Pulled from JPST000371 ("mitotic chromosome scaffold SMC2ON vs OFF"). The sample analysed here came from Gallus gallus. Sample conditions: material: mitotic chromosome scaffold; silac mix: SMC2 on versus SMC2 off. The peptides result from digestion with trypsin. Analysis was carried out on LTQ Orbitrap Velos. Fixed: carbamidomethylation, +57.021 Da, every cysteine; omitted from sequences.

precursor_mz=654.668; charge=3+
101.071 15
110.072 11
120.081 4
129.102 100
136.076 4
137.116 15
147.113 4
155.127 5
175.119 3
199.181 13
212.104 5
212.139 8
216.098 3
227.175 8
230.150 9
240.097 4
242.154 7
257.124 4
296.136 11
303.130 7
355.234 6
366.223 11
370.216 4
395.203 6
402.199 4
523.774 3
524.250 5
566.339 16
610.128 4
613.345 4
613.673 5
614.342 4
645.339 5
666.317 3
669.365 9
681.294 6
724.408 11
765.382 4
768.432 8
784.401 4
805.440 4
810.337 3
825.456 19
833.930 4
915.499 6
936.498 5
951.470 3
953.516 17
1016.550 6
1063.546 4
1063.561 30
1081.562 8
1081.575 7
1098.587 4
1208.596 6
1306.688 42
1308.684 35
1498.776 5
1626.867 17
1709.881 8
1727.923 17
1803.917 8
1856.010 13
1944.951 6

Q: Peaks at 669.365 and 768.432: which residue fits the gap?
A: Subtraction gives 99.067, which matches the residue mass of valine (V) (99.068).

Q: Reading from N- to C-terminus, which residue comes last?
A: Lysine, written K.

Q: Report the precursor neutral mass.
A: It comes to 1960.982 Da, via (m/z − 1.00728) × 3.

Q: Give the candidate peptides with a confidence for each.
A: SAHVNGDEK(+8.01)TFVTTTPNK(+8.01)
Match confidence: firm, 99%
Other contenders: none

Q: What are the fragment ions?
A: 110.07 -> immonium H, 120.08 -> immonium F, 137.12 -> y1-H2O+, 155.13 -> y1+, 296.14 -> b3+, 366.22 -> y3+, 395.20 -> b4+, 524.25 -> b10++, 669.37 -> y6+, 681.29 -> b7+, 768.43 -> y7+, 784.40 -> y14++, 810.34 -> b8+, 833.93 -> y15++, 915.50 -> y8+, 1016.55 -> y9+, 1803.92 -> y16+

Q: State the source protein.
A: Marker of proliferation Ki-67 (MKI67, A0A8V0XI12), residues 793 to 810.